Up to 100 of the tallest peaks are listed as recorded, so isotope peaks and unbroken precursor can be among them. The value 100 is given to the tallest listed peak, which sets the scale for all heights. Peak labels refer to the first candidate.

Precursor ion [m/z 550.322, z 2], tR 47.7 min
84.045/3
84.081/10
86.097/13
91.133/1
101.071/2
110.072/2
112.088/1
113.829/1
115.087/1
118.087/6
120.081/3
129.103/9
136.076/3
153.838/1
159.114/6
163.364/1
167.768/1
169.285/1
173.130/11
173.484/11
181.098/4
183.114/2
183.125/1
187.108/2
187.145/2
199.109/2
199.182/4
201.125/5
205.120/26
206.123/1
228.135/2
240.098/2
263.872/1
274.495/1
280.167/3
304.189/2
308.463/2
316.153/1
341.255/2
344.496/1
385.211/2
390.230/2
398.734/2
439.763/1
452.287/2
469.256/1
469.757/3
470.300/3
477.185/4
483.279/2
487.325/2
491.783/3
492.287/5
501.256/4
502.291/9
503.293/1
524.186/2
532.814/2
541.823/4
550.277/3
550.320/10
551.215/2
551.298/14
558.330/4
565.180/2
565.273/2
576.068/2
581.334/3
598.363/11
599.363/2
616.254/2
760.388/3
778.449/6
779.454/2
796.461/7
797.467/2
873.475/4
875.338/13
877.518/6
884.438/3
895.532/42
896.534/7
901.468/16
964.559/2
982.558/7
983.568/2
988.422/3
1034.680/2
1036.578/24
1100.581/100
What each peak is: 84.045 imm E-H2O, 84.081 imm K-NH3, 86.097 imm L/I, 101.071 imm Q, 118.087 y1, 187.108 y2-H2O, 205.120 y2, 206.123 y2 iso1, 304.189 y3, 341.255 b3, 385.211 int. PTVS, 398.734 b7 2+, 439.763 b8-NH3 2+, 452.287 b4-H2O, 470.300 b4, 483.279 b9-NH3 2+, 491.783 b9 2+, 502.291 y5, 503.293 y5 iso1, 550.320 p 2+, 581.334 b5-NH3, 598.363 b5, 599.363 b5 iso1, 778.449 b7-H2O, 779.454 b7-H2O iso1, 796.461 b7, 797.467 b7 iso1, 877.518 b8-H2O, 895.532 b8, 896.534 b8 iso1, 964.559 b9-H2O, 982.558 b9, 983.568 b9 iso1
Shortlist: {"KIVEQPTVSV": "99%"}
Modified residues: none
Monoisotopic mass: 1098.6285 Da
Matched intensity: 39%
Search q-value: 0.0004
From protein: DNA polymerase delta subunit 3 (POLD3, Q15054)
Taxon: Homo sapiens
Order not shown by the fragments: K1-V3, P6-T7

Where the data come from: organism=Homo sapiens. Recorded for this sample: run type: fraction series; strain: SK-N-MC expressing HLA-A*02:01; material: cells; health: Ewing sarcoma; treatment: untreated; extract: HLA class I peptides (bb7.2 immunoprecipitation); fraction: 5. Protease digestion: not performed. The instrument in this experiment was Orbitrap Fusion.